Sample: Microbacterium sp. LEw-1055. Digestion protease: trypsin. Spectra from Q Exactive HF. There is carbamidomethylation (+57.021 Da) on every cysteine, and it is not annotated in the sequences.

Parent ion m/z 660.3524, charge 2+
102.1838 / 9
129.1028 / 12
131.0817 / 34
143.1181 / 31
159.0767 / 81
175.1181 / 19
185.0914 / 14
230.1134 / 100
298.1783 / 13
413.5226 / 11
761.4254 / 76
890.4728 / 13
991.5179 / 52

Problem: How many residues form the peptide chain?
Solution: 13 residues.

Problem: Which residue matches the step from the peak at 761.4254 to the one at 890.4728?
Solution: The residue matching the gap of 129.0474 is glutamate (E), residue mass 129.0426.

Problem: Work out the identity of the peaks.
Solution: b3 230.1134 | b2 159.0767 | y7 761.4254 | y9 991.5179 | a2 131.0817 | y1 175.1181 | internal PS 185.0914 | y8 890.4728 | internal PSL 298.1783

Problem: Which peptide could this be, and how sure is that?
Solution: SAAVTEPSLAFAR
Match confidence: 99%

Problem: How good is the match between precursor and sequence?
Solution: +1.6 ppm, based on a calculated m/z of 660.3513.

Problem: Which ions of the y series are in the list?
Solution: y1, y7, y8 and y9.